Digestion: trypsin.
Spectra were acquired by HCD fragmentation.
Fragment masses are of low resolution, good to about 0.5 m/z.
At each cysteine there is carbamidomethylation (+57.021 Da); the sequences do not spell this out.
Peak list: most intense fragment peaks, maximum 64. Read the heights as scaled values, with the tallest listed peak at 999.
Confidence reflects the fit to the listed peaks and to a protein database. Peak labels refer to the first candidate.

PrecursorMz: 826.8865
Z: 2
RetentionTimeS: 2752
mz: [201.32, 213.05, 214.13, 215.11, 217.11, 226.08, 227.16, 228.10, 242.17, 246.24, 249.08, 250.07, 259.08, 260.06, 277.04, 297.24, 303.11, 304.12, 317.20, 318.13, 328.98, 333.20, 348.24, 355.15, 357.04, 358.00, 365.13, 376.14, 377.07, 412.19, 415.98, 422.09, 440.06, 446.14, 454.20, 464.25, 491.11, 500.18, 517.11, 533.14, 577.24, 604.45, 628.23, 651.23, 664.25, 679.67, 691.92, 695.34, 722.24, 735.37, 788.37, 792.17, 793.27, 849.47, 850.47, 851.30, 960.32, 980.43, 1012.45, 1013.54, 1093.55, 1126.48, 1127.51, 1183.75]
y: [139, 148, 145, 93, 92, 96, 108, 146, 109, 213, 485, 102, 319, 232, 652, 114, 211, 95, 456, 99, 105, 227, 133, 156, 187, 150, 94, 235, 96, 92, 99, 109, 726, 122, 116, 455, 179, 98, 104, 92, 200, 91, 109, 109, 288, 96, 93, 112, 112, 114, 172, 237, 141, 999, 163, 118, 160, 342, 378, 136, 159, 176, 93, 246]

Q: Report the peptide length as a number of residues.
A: Residues: 15.

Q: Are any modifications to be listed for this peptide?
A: Affirmative: oxidation on M1.

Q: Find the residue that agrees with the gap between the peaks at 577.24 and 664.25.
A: gap=87.01; residue=serine (S); residue mass=87.03

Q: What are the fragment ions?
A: y3 +GLK = 317.20, y4 +F = 464.25, y5 +L = 577.24, y6 +S = 664.25, y7 +A = 735.37, y9 +GG = 849.47, y10 +Y = 1012.45, y11 +N = 1126.48, b2 +M[Oxidation]E = 277.04, b3 +Y = 440.06, y2-18 = 242.17, y4-18 = 446.14, b2-18 = 259.08, b3-18 = 422.09, a2 = 249.08, y9 iso1 = 850.47, y10 iso1 = 1013.54, y11 iso1 = 1127.51

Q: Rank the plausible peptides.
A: M[Oxidation]EYSNYGGASLFGLK (prob. 99%)

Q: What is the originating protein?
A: Phosphate acyltransferase (plsX, P71018), residues 274 to 288.

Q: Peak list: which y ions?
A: y3, y4, y5, y6, y7, y9, y10 and y11.

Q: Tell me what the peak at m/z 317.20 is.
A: The ion observed at m/z 317.20 is y3. It represents the last 3 residues (GLK), charge 1+.